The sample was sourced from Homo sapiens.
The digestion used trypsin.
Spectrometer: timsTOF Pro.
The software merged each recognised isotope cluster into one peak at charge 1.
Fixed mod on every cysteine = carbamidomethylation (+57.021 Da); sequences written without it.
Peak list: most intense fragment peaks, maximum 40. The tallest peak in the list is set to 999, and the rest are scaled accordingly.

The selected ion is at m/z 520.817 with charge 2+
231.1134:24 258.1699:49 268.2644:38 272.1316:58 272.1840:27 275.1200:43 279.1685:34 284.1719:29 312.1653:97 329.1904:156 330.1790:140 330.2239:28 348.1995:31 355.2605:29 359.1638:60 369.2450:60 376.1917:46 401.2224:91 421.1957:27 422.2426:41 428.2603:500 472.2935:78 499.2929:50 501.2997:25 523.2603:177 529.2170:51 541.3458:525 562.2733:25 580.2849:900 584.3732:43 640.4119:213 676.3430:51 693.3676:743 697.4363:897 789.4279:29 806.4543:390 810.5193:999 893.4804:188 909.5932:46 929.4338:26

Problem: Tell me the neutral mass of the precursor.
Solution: The expression (m/z − 1.00728) × 2 evaluates to 1039.619 Da.

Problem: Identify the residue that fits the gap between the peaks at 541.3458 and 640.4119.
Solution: Between the peaks lies a gap of 99.0661, matching valine (V), for which the residue mass is 99.0684.

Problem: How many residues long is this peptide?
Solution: 10 amino acid residues.

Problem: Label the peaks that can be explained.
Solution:
y3 +PGR 329.1904
y4 +V 428.2603
y5 +I 541.3458
y6 +V 640.4119
y7 +G 697.4363
y8 +L 810.5193
y9 +V 909.5932
b2 +MV 231.1134
b4 +LG 401.2224
y3-NH3 312.1653

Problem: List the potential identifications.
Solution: MVLGVIVPGR
Estimated confidence: secure

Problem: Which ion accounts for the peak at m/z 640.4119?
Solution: m/z 640.4119 = y6; the last 6 residues (VIVPGR), charge 1+.